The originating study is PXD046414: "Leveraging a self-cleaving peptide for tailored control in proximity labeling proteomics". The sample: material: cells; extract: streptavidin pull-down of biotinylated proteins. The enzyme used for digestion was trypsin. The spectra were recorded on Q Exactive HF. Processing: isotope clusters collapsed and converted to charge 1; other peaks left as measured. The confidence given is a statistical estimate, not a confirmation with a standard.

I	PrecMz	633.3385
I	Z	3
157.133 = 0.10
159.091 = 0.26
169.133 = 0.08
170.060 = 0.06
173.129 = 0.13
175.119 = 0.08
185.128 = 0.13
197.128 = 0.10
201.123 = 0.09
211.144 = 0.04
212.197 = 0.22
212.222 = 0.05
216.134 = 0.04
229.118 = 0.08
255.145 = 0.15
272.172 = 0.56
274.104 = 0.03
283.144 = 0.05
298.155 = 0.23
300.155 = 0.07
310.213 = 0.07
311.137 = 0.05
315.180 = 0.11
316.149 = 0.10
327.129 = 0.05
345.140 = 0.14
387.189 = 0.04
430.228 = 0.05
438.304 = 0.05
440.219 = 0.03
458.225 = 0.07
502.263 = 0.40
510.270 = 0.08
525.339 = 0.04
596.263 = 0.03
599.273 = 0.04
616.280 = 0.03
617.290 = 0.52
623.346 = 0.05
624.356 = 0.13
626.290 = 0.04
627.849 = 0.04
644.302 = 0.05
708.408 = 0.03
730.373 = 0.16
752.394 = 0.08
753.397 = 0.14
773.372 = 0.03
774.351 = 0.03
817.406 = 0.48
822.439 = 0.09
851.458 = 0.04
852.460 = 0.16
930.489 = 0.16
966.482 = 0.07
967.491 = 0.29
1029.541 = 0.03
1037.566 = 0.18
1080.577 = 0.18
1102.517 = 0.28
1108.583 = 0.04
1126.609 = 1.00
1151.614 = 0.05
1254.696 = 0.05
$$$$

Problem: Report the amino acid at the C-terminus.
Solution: Arginine, written R.

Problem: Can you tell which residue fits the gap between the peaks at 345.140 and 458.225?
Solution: A difference of 113.085 is observed; it matches leucine or isoleucine (L/I), residue mass 113.084.

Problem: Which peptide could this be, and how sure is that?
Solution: AASDIWKPVLSIDTEPR [confident, 99%]

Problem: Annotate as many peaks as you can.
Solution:
y(1): 175.12
y(2): 272.17
y(4): 502.26
y(5): 617.29
y(6): 730.37
y(7): 817.41
y(8): 930.49
y(10): 1126.61
y(11): 1254.70
b(4): 345.14
b(5): 458.23
b(6): 644.30
y(2)-NH3: 255.15
y(5)-H2O: 599.27
b(4)-H2O: 327.13
b(6)-H2O: 626.29
b(11)-NH3: 1151.61
a(5): 430.23
int(PV-CO): 169.13
int(LS-CO): 173.13
int(PV): 197.13
int(LS): 201.12
int(DI): 229.12
int(ASD): 274.10
int(PVL): 310.21
int(WK): 315.18
int(SDI): 316.15
int(ASDI): 387.19
int(KPVL): 438.30
immonium W: 159.09

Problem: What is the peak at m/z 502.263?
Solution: The signal at m/z 502.263 corresponds to y(4), namely the last 4 residues (TEPR), charge 1+.

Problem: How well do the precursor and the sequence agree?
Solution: The m/z should be 633.3388 in theory, so the error is -0.5 ppm.